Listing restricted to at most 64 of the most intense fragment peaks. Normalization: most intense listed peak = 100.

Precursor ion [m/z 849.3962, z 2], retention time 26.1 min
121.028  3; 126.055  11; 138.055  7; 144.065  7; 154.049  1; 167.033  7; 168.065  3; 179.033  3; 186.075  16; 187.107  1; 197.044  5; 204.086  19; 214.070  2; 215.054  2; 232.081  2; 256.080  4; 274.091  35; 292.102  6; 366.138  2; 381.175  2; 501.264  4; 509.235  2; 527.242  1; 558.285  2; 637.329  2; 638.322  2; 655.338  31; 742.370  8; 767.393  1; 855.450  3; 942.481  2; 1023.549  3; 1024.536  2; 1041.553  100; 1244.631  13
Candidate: VSLSPGPEQK plus O-linked sugar of composition HexNAc1Hex1NeuAc1 (+656.228 Da), site not determined (good)
Matched peaks: 501.264 -> y4, 558.285 -> y5, 655.338 -> y6, 742.370 -> y7, 855.450 -> y8, 942.481 -> y9, 187.107 -> b2, 767.393 -> b8, 637.329 -> y6-H2O, 138.055 -> ox HexNAc fragment, 144.065 -> ox HexNAc fragment, 168.065 -> ox HexNAc-2H2O, 186.075 -> ox HexNAc-H2O, 204.086 -> ox HexNAc, 274.091 -> ox NeuAc-H2O, 292.102 -> ox NeuAc, 366.138 -> ox HexHexNAc, 1041.553 -> Y0, 1244.631 -> Y1, 381.175 -> int PGPE, 509.235 -> int PGPEQ

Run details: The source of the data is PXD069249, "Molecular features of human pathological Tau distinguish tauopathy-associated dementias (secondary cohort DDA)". The biological source of the sample is Homo sapiens. Recorded for this sample: material: brain tissue, Brodmann area 39; extract: sarkosyl-insoluble fraction; clinical group: corticobasal degeneration. Protein cleavage by trypsin. Instrument: Q Exactive HF, HCD.